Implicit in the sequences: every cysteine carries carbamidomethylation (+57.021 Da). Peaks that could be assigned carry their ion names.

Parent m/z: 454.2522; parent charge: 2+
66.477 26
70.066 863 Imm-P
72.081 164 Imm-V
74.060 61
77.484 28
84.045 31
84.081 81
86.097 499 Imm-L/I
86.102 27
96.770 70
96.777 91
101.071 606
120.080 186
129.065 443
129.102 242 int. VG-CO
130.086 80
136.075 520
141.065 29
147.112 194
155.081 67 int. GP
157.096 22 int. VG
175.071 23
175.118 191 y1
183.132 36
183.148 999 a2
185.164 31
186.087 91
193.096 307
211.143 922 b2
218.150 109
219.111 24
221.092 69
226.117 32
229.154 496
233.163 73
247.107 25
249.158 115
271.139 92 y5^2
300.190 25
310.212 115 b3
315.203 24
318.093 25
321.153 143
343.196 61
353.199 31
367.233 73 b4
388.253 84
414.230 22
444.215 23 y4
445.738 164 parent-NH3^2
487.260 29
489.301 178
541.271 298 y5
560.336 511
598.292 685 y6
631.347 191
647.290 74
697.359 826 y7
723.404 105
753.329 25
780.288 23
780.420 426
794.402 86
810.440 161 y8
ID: PLVGPGPDR
Est. probability: 0.99
PTMs: none
Formula: C40H66N12O12
Intensity explained: 52%
Backbone bonds with an ion: 6 of 8
Order not shown by the fragments: G6-D8

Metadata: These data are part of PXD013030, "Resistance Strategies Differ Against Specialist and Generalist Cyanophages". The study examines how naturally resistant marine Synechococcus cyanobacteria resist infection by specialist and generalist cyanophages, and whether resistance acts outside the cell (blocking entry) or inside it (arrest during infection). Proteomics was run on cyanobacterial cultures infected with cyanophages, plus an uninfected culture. The digest was prepared with trypsin. Run on Q Exactive, fragmented with HCD.